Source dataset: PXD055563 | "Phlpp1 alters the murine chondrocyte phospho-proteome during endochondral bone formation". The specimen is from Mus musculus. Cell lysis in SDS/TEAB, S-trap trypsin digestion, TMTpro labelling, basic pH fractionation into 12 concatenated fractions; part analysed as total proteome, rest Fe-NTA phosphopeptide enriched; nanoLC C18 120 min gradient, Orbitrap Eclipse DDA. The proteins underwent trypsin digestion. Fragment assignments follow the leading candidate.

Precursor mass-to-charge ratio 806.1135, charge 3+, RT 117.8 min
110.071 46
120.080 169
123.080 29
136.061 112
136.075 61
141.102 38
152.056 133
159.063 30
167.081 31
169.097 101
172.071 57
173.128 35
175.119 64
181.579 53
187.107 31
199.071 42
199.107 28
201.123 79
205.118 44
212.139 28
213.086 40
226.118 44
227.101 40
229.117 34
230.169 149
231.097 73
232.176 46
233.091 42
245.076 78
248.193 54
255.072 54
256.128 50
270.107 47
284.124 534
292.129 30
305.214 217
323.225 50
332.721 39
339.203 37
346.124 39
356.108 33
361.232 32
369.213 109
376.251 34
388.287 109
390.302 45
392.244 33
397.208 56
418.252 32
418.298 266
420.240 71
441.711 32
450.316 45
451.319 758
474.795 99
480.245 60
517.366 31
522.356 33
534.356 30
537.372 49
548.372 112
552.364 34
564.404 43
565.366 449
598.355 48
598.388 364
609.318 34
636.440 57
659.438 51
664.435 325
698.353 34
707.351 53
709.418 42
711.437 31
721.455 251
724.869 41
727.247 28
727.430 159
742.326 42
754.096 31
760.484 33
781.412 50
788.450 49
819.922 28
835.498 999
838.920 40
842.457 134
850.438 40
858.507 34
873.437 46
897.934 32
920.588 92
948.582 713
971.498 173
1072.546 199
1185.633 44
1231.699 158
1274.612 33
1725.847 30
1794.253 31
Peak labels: y1 +K[TMTpro] 451.319 | y2 +F 598.388 | y3 +E 727.430 | y4 +D 842.457 | y5 +E 971.498 | y6 +T 1072.546 | y7 +I 1185.633 | b1 +[TMTpro]-L 418.298 | b2 +F 565.366 | b3 +V 664.435 | b4 +G 721.455 | b5 +N 835.498 | b6 +L 948.582 | b9 +PAD 1231.699 | y3-18 709.418 | a1 390.302 | a2 537.372 | a3 636.440 | a6 920.588 | int(PA-28) 141.102 | int(PA) 169.097 | int(GN) 172.071 | int(DI-28) 201.123 | int(TE-18) 213.086 | int(DI) 229.117 | int(TE) 231.097 | int(ED) 245.076 | int(PAD) 284.124 | int(TED) 346.124 | int(LPAD) 397.208 | imm(F) 120.080 | cleaved tag 305.214
First choice: [TMTpro]-LFVGNLPADITEDEFK[TMTpro] (99%)
Mods: a TMTpro tag on the N-terminus and a TMTpro tag on K16
Chemical formula: C99[13C]14H176N20[15N]4O33
Precursor mass error: +0.2 ppm
Matched intensity: 68%
Protein: Splicing factor, proline- and glutamine-rich (Sfpq, Q8VIJ6)
Residues: 291-306
Precursor neutral mass: 2415.319 Da
Residues whose order the peaks leave open: P7-D9